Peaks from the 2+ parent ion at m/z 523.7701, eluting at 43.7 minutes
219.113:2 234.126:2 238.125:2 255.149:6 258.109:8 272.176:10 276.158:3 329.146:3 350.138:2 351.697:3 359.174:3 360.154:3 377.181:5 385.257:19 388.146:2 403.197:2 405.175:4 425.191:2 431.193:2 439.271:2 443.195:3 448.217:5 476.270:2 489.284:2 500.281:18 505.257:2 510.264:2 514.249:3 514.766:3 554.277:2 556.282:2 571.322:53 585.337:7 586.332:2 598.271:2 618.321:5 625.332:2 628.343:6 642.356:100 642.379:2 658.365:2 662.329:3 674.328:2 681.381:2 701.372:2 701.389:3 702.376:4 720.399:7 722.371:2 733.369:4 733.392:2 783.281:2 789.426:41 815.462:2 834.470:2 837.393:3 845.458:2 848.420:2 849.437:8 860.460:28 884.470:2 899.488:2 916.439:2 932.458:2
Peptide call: GEAFAADIPR 0.99
Mods: none
Chemical formula: C46H71N13O15
Error: +6.1 ppm
Matched intensity: 68%
Cleavages seen: 7 of 9
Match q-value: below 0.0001
Species: Homo sapiens
Peptide ends: one end was not made by the enzyme
Fragment matches: int. AF 219.113, y2-NH3 255.149, b3 258.109, y2 272.176, a4 377.181, y3 385.257, b4 405.175, y4 500.281, precursor-H2O++ 514.766, y5 571.322, y6-NH3 625.332, y6 642.356, y7 789.426, y8 860.460

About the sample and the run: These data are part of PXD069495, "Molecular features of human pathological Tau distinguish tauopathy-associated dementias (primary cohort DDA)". The origin of the sample is Homo sapiens. Recorded for this sample: material: cerebral cortex; clinical group: chronic traumatic encephalopathy; extract: sarkosyl-insoluble fraction. The peptides come from proteins digested with trypsin. Acquisition instrument: timsTOF Pro.